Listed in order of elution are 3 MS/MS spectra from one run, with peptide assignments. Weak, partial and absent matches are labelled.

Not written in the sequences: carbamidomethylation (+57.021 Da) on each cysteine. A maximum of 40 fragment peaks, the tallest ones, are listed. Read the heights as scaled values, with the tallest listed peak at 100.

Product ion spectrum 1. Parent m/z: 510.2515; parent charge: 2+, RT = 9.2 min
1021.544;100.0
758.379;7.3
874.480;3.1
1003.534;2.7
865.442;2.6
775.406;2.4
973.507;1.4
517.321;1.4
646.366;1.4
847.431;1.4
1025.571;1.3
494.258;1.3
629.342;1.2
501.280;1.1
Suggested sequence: unidentified
Observed mass: 1018.488 Da

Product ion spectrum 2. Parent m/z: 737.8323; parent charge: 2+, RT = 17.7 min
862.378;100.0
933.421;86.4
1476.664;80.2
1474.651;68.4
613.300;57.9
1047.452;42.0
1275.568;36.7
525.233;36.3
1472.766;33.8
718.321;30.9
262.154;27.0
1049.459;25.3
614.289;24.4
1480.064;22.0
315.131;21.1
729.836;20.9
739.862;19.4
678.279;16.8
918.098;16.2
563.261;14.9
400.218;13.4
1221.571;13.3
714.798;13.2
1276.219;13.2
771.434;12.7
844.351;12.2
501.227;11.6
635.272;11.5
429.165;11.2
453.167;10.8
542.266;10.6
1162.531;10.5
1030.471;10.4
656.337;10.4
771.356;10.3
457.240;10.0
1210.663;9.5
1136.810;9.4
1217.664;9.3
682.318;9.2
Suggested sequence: none found
Observed mass: 1473.650 Da

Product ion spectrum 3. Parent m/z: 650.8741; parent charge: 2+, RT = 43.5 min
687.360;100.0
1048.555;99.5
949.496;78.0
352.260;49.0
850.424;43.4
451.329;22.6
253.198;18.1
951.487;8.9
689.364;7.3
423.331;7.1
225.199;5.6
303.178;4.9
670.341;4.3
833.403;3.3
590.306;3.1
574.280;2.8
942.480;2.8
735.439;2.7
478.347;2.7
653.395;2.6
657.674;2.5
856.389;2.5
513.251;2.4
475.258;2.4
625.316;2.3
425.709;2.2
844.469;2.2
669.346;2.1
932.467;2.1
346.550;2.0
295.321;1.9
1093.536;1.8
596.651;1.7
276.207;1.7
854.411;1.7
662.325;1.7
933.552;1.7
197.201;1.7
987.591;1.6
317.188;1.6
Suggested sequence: no confident match
Observed mass: 1299.734 Da

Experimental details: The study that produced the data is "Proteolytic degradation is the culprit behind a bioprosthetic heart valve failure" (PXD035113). Biological source: Homo sapiens. Leaflet tissue homogenised in T-PER with protease inhibitors, acetone precipitation, urea, DTT/iodoacetamide, trypsin digestion, C18 ZipTip desalting; nanoUHPLC C18 (Bruker Fifteen column), timsTOF Pro DDA-PASEF, positive mode. The proteins had been digested by trypsin.